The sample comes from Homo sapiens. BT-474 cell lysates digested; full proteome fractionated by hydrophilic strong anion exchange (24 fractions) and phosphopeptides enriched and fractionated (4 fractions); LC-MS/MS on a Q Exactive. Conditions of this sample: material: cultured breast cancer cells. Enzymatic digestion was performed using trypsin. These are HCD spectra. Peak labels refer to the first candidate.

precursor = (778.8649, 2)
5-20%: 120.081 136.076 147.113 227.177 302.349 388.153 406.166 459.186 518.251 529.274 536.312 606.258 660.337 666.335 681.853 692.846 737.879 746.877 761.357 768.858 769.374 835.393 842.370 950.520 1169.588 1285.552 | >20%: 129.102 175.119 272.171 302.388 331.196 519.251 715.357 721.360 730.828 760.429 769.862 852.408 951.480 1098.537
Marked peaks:
Imm-F: 120.08
y1: 175.12
y2: 272.17
b4: 388.15
b5: 459.19
y4: 529.27
b6: 606.26
y11++: 692.85
y5: 715.36
y12++: 721.36
precursor-H2O++: 769.86
y6-NH3: 835.39
b8: 842.37
y6: 852.41
y7: 951.48
y8: 1098.54
y9: 1169.59
b11: 1285.55
Proposed sequence: N[Deamidated]GSQAFVHWQEPR
Assignment confidence: secure, 99%
Molecular formula: C69H97N21O21; Mass error: -1.0 ppm; Share of listed intensity explained: 56%; Bonds covered: 10 of 12; Taxon: Homo sapiens; Precursor neutral mass: 1555.715 Da; Residues the ladder does not order: S3-Q4, Q10-E11